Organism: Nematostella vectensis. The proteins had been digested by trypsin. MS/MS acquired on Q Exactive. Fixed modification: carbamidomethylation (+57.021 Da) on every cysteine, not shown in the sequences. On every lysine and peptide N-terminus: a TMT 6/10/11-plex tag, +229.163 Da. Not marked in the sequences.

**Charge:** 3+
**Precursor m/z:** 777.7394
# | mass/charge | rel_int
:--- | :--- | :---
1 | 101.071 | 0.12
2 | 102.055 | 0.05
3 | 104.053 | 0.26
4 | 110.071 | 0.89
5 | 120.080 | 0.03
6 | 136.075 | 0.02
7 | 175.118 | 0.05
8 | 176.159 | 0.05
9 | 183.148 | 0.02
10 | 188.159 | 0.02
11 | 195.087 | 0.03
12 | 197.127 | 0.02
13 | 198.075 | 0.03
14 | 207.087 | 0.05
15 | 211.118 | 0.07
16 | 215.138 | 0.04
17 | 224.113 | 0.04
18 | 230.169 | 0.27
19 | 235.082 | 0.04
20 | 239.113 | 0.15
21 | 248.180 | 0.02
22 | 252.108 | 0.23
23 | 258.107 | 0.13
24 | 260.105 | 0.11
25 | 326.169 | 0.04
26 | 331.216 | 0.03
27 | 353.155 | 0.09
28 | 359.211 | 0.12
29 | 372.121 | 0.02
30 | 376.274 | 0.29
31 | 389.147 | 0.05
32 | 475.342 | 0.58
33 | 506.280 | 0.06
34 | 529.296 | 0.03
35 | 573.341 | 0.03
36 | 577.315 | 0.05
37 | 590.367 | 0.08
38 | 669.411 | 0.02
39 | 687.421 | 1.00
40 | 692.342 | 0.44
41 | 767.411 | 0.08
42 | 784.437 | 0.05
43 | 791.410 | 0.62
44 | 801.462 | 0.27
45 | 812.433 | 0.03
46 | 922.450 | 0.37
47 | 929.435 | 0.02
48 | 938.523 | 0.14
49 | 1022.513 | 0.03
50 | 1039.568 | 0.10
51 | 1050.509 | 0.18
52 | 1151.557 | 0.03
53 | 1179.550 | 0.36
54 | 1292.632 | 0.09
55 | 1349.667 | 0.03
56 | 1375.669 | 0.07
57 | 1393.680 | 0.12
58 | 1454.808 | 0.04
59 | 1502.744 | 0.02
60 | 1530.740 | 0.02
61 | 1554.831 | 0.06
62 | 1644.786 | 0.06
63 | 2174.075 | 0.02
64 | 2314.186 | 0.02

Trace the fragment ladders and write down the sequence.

A precursor at m/z 777.7394 with charge 3+ means a neutral mass of 2330.196 Da.

y ladder (C-terminus first), start = water + proton (19.018):
y1 376.274: +357.256 = K(+229.16)
y2 475.342: +99.068 = V
y3 590.367: +115.025 = D
y4 687.421: +97.054 = P
y5 801.462: +114.041 = N
y6 938.523: +137.061 = H
y7 1039.568: +101.045 = T
Beyond the last y ion, up to the whole peptide (MH+): 1291.64 = residues left unassigned

b ladder, read from the N-terminal end, beginning with a proton (1.007):
b1 359.211: +358.204 = E with the terminal +229.16
b2 506.280: +147.069 = F
b3 577.315: +71.035 = A
b4 692.342: +115.027 = D
b5 791.410: +99.068 = V
b6 922.450: +131.040 = M
b7 1050.509: +128.059 = Q
b8 1179.550: +129.041 = E
b9 1292.632: +113.082 = L/I
b10 1393.680: +101.048 = T
b11 1530.740: +137.060 = H
b12 1644.786: +114.046 = N

This spectrum was matched to EFADVMQEITHNPDVK, which has a computed mass of 2330.198 Da. The masses do not tell L from I, so that choice is not read from the ladders.

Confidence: confident, 99%
Fragment annotation: 687.42 is y(4); 110.07 is immonium H; 791.41 is b(5); 475.34 is y(2); 692.34 is b(4); 922.45 is b(6); 1179.55 is b(8); 376.27 is y(1); 230.17 is cleaved tag; 801.46 is y(5); 104.05 is immonium M; 252.11 is HN internal; 1050.51 is b(7); 239.11 is TH internal; 938.52 is y(6); 258.11 is QE internal; 101.07 is immonium Q; 359.21 is b(1); 1393.68 is b(10); 260.11 is MQ internal; 1039.57 is y(7); 353.16 is THN internal; 1292.63 is b(9); 590.37 is y(3); 1375.67 is b(10)-H2O; 211.12 is TH-CO internal; 1644.79 is b(12); 506.28 is b(2); 784.44 is y(5)-NH3; 389.15 is MQE internal; 577.32 is b(3); 102.06 is immonium E; 224.11 is HN-CO internal; 215.14 is IT internal; 331.22 is a(1); 573.34 is y(3)-NH3; 1022.51 is a(7); 120.08 is immonium F; 1151.56 is a(8); 1530.74 is b(11); 197.13 is IT-H2O internal; 669.41 is y(4)-H2O; 1502.74 is a(11)